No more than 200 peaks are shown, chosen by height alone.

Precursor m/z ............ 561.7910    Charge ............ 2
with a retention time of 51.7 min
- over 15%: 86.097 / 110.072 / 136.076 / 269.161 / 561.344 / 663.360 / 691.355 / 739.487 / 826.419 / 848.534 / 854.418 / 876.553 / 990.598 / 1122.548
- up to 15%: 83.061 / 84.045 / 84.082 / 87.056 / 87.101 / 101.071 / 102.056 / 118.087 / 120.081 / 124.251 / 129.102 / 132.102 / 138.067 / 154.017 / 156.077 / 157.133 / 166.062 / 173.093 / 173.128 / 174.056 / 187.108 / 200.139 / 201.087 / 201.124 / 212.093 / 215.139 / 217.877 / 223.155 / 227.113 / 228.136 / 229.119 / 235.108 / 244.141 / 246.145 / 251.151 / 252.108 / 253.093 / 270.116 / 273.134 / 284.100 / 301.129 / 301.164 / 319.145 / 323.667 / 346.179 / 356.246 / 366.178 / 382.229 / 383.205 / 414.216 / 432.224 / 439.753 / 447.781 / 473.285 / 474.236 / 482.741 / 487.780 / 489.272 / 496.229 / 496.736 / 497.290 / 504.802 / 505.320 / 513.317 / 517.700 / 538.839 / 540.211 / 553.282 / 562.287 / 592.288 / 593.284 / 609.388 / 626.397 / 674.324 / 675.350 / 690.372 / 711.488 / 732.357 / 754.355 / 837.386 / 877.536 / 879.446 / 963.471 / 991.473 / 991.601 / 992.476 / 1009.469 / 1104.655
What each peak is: 132.102 y1 +L; 269.161 y2 +H; 432.224 y3 +Y; 879.446 y7; 244.141 b2 +SR; 592.288 b5 +FSN; 691.355 b6 +V; 346.179 b6 2+; 854.418 b7 +Y; 991.473 b8 +H; 251.151 y2-H2O; 414.216 y3-H2O; 227.113 b2-NH3; 674.324 b6-NH3; 837.386 b7-NH3; 663.360 a6; 826.419 a7; 553.282 prec-NH3 2+; 235.108 internal-FS; 273.134 internal-YH-CO; 301.129 internal-YH; 86.097 Imm-L/I; 87.056 Imm-N; 110.072 Imm-H; 120.081 Imm-F; 136.076 Imm-Y; 87.101 Imm-L/I isotope; 992.476 b8 isotope
Sequence: SRFSNVYHL - 99%
Molecular formula: C51H75N15O14 | Error: +5.0 ppm | Backbone bonds with an ion: 5 of 8 | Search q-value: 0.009 | Protein's organism: Homo sapiens | Measured neutral mass: 1121.567 Da | Residues the ladder does not order: S1-R2, F3-N5

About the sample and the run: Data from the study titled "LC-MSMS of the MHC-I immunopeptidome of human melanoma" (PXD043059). The sample was prepared from Homo sapiens. Sample details: extract: MHC class I immunoprecipitated peptides. Enzyme field: none; sample not digested. Measured on orbitrap.